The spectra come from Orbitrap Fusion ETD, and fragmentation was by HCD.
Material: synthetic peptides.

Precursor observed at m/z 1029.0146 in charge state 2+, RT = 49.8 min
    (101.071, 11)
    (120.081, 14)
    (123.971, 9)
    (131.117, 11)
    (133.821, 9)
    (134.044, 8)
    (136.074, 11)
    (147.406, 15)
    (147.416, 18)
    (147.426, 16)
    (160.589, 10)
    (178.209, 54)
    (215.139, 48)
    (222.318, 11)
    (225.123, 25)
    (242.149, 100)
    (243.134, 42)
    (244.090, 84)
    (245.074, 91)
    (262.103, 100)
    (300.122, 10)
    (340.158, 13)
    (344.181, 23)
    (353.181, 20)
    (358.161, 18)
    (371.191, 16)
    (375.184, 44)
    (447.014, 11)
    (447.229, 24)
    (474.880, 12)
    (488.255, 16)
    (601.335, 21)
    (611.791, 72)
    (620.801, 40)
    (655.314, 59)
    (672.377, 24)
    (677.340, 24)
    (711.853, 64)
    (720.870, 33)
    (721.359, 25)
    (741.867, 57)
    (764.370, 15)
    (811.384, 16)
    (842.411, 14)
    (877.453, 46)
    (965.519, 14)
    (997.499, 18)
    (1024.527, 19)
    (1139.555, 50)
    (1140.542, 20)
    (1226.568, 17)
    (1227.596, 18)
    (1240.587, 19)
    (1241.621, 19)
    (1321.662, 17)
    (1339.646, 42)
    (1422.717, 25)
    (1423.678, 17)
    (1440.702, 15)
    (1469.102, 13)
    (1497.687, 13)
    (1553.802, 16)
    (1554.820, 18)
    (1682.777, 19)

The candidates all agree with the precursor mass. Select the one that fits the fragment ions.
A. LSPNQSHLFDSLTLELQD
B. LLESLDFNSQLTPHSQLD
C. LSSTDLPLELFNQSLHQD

(A)
Matching b and y ions: 13 for A, 3 for B and 5 for C.

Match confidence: high
Peak labels: Q immonium (101.071); F immonium (120.081); y1+ (134.044); internal-LT (215.139); internal-LE-H2O (225.123); internal-LQ (242.149); internal-LE (243.134); y2-H2O+ (244.090); y2-NH3+ (245.074); y2+ (262.103); internal-PNQ (340.158); internal-TLE (344.181); internal-ELQ-H2O (353.181); y3-NH3+ (358.161); internal-ELQ (371.191); y3+ (375.184); internal-PNQSHL (677.340); b13-H2O++ (711.853); b13++ (720.870); b7+ (764.370); b8+ (877.453); b9+ (1024.527); b10+ (1139.555); b10+ isotope (1140.542); b11+ (1226.568); b12-H2O+ (1321.662); b12+ (1339.646); b13-H2O+ (1422.717); b13-NH3+ (1423.678); b13+ (1440.702); b14+ (1553.802); b14+ isotope (1554.820); b15+ (1682.777)